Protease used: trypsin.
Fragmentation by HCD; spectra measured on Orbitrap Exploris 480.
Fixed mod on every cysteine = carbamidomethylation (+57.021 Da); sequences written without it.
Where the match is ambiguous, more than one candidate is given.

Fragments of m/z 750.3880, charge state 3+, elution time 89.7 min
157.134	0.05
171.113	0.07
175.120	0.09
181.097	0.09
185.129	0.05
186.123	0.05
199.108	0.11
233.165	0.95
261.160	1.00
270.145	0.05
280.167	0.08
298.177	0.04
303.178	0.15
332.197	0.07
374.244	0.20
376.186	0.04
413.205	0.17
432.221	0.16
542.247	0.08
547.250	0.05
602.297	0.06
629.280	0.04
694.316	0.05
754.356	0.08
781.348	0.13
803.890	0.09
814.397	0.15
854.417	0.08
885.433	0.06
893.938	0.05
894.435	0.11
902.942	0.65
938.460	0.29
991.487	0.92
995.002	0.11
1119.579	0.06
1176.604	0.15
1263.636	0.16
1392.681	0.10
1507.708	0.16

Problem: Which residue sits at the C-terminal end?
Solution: R = arginine.

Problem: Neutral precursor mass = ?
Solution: Result 2248.142 Da; calc: (m/z − 1.00728) × 3.

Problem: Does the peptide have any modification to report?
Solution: No, none to report.

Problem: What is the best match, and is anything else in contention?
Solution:
1. IFIAPTVDESGKPLSFDEQR | very high

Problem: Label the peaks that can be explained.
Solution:
* 157.134 = int. IA-CO
* 171.113 = int. PT-CO
* 175.120 = y1+
* 181.097 = int. PT-H2O
* 185.129 = int. IA
* 186.123 = int. GK
* 199.108 = int. PT
* 233.165 = a2+
* 261.160 = b2+
* 270.145 = int. APT
* 280.167 = int. PTV-H2O
* 298.177 = int. PTV
* 303.178 = y2+
* 332.197 = int. FIA
* 374.244 = b3+
* 413.205 = int. PTVD
* 432.221 = y3+
* 542.247 = int. PTVDE
* 547.250 = y4+
* 629.280 = int. PTVDES
* 694.316 = y5+
* 754.356 = y13++
* 781.348 = y6+
* 803.890 = y14++
* 854.417 = y15++
* 893.938 = y16-H2O++
* 894.435 = y7+
* 902.942 = y16++
* 938.460 = y17++
* 991.487 = y8+
* 995.002 = y18++
* 1119.579 = y9+
* 1176.604 = y10+
* 1263.636 = y11+
* 1392.681 = y12+
* 1507.708 = y13+

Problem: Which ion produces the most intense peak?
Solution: m/z 261.160 represents b2+, namely the first 2 residues (IF), charge 1+.

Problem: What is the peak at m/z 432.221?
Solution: The peak at m/z 432.221 is the ion y3+, which here means the last 3 residues (EQR), charge 1+.

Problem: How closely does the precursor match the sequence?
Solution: Taking 750.3865 as the calculated m/z, the error equals +2.0 ppm.

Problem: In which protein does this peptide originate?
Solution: tyrosinase (692758, A0A8R2M2Z8), residues 504 to 523.